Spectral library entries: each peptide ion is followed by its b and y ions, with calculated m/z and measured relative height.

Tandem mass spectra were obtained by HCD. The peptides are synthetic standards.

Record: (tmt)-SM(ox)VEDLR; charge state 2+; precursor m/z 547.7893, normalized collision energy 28
    175.12 (30) <y1+>
    288.20 (1000) <y2+>
    403.23 (10) <y3+>
    692.35 (10) <b4+>
    807.38 (250) <b5+>

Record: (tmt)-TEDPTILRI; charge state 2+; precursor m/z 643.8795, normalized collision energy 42
    288.20 (70) <y2+>
    331.22 (80) <b1+>
    401.29 (40) <y3+>
    460.26 (140) <b2+>
    514.37 (20) <y4+>
    575.29 (1000) <b3+>
    578.33 (30) <b8++>
    672.34 (30) <b4+>
    712.47 (810) <y6+>
    773.39 (230) <b5+>
    827.50 (20) <y7+>
    886.47 (90) <b6+>
    956.54 (10) <y8+>
    999.56 (40) <b7+>

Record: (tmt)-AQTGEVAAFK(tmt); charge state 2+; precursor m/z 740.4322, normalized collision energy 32
    301.21 (450) <b1+>
    376.28 (1000) <y1+>
    429.27 (340) <b2+>
    523.34 (270) <y2+>
    530.31 (130) <b3+>
    594.38 (320) <y3+>
    665.42 (330) <y4+>
    716.38 (350) <b5+>
    764.49 (210) <y5+>
    815.45 (290) <b6+>
    886.48 (330) <b7+>
    950.55 (220) <y7+>
    957.52 (350) <b8+>
    1051.60 (320) <y8+>
    1104.59 (220) <b9+>
    1179.66 (230) <y9+>

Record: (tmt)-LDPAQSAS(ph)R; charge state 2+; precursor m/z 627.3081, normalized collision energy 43
    175.12 (180) <y1+>
    343.25 (220) <b1+>
    350.14 (20) <y6++>
    458.28 (1000) <b2+>
    555.33 (90) <b3+>
    626.37 (200) <b4+>
    754.43 (80) <b5+>
    841.46 (30) <b6+>

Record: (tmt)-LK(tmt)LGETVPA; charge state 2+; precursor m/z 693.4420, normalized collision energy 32
    187.11 (600) <y2+>
    286.18 (20) <y3+>
    343.25 (10) <b1+>
    500.33 (120) <b5++>
    550.86 (650) <b6++>
    600.39 (1000) <b7++>
    648.92 (20) <b8++>
    999.66 (10) <b5+>
    1100.71 (40) <b6+>
    1199.78 (70) <b7+>